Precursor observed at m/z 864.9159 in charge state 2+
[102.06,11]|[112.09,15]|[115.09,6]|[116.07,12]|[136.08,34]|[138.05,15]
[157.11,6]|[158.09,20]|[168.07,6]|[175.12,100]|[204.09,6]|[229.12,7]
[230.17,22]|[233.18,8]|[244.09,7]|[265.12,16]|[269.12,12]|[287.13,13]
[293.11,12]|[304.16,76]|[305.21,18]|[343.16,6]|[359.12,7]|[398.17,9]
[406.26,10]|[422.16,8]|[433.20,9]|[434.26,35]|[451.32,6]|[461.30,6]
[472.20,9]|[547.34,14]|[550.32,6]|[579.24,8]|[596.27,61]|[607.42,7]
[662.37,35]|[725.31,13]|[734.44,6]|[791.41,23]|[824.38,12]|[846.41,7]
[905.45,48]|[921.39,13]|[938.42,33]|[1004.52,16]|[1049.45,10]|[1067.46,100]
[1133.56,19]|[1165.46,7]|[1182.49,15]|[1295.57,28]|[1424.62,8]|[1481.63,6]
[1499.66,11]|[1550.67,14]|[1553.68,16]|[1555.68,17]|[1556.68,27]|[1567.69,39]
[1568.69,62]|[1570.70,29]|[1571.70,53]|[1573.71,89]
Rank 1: (+304.21)-ELDENVEYEER (confidence 99%)
Mods: a TMTpro tag on the N-terminus
Molecular formula: C67[13C]7H114N16[15N]2O29
Monoisotopic mass: 1727.8175 Da
Precursor mass error: -0.1 ppm
Cleavages seen: 10 of 10
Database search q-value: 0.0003
Protein: Retinoblastoma-binding protein 5 (RBBP5, Q15291)
Observed mass: 1727.817 Da
Stretches of unproven order: none
Peak annotations: 175.12 is y1; 304.16 is y2; 433.20 is y3; 596.27 is y4; 725.31 is y5; 824.38 is y6; 938.42 is y7; 1067.46 is y8; 1182.49 is y9; 1295.57 is y10; 434.26 is b1; 547.34 is b2; 662.37 is b3; 791.41 is b4; 905.45 is b5; 1004.52 is b6; 1133.56 is b7; 157.11 is y1-H2O; 158.09 is y1-NH3; 287.13 is y2-NH3; 579.24 is y4-NH3; 921.39 is y7-NH3; 1049.45 is y8-H2O; 1165.46 is y9-NH3; 406.26 is a1; 229.12 is int(LD); 244.09 is int(EN); 265.12 is int(EY-CO); 293.11 is int(EY); 343.16 is int(ENV); 359.12 is int(DEN); 422.16 is int(EYE); 472.20 is int(LDEN); 102.06 is Imm-E; 112.09 is Imm-R-NH3; 136.08 is Imm-Y; 305.21 is intact tag

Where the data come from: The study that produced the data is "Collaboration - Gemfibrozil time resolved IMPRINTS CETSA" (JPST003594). Sample: Homo sapiens. Experimental condition: strain: PC3; fraction: 12. Enzymatic digestion was performed using trypsin. Run on Q Exactive, fragmented with HCD.